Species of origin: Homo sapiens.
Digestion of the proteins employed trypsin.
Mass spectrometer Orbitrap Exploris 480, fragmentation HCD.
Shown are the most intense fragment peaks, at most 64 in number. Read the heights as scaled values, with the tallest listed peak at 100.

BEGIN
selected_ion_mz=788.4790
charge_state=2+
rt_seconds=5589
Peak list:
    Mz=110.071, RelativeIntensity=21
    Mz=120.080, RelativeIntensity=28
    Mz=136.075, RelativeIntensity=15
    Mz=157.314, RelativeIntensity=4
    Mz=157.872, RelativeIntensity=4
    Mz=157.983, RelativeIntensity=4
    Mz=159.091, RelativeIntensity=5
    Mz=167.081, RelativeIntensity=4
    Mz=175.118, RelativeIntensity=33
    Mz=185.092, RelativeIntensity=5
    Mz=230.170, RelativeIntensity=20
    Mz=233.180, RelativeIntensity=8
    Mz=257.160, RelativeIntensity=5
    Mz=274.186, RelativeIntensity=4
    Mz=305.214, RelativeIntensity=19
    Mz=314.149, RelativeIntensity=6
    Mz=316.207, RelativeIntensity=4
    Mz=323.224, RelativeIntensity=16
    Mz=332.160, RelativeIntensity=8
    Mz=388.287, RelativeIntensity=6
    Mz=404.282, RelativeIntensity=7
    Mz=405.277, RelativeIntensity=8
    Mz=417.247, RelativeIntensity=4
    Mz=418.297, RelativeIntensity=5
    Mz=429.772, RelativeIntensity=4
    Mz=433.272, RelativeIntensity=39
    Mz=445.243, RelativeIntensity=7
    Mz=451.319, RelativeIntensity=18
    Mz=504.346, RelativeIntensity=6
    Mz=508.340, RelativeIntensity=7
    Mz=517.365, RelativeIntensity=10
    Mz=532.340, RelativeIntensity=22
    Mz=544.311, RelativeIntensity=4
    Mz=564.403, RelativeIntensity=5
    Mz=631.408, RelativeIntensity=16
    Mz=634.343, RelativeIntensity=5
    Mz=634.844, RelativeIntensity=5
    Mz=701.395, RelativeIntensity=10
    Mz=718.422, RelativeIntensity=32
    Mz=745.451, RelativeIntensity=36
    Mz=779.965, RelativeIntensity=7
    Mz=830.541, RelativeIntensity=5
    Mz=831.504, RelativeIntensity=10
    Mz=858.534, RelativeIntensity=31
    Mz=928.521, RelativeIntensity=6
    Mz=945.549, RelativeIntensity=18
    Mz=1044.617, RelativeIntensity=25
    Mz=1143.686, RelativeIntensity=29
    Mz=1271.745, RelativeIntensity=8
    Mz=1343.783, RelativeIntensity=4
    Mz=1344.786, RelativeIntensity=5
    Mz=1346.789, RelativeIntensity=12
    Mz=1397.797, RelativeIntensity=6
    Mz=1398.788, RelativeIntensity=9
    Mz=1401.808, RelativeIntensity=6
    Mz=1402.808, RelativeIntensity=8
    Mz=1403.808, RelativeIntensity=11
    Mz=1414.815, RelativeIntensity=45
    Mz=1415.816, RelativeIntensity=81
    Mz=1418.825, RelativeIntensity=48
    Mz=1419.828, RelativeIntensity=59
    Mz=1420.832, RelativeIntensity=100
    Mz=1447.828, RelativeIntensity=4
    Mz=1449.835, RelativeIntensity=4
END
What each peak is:
120.080,immonium F
175.118,y1
257.160,y2-NH3
274.186,y2
305.214,cleaved tag
314.149,internal-PSF-H2O
332.160,internal-PSF
405.277,a1
433.272,b1
445.243,internal-IPSF
504.346,a2
532.340,b2
544.311,internal-PSFIV
631.408,b3
701.395,y6-NH3
718.422,y6
745.451,b4
779.965,precursor-NH3^2
830.541,a5
831.504,y7
858.534,b5
928.521,y8-NH3
945.549,y8
1044.617,y9
1143.686,y10
Sequence: [TMTpro]-QVVNIPSFIVR
Conf.: high
Modified residues: a TMTpro tag on the N-terminus
Molecular formula: C67[13C]7H123N17[15N]2O18
Share of listed intensity explained: 41%
Backbone bonds with an ion: 7 of 10
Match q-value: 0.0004
Protein: Small ribosomal subunit protein uS4 (RPS9, P46781)
Residues: 140-150
Protein's organism: Homo sapiens
Neutral mass: 1574.943 Da
Residues whose order the peaks leave open: P6-I9